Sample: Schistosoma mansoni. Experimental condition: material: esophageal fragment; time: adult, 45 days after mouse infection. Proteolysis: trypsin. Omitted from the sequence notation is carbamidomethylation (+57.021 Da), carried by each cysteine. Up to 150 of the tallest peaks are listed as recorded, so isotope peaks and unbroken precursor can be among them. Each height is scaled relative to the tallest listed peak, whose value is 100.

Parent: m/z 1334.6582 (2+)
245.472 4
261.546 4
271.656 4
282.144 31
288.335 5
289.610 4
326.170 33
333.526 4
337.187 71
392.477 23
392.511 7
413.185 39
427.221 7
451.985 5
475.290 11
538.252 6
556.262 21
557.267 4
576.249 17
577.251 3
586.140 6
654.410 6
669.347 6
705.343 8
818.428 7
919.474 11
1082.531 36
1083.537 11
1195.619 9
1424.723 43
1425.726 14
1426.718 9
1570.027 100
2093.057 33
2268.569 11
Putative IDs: {"[-17.0265]-QVAMYPVETEITQLYTLDDSQLK": "90%"}
Mods: cyclisation to pyroglutamate on the N-terminus
Elemental formula: C119H186N26O41S
Calculated mass: 2667.2990 Da
Precursor mass error: +1.1 ppm
Bonds covered: 10 of 22
Identified fragments:
* 282.144 = b3
* 326.170 = int(PVE)
* 413.185 = b4
* 427.221 = int(PVET)
* 475.290 = y4
* 556.262 = int(PVETE)
* 557.267 = int(PVETE) M+1
* 576.249 = b5
* 577.251 = b5 M+1
* 669.347 = int(PVETEI)
* 705.343 = y6
* 818.428 = y7
* 919.474 = y8
* 1082.531 = y9
* 1083.537 = y9 M+1
* 1195.619 = y10
* 1424.723 = y12
* 1425.726 = y12 M+1
* 1426.718 = y12 M+2
* 2093.057 = y18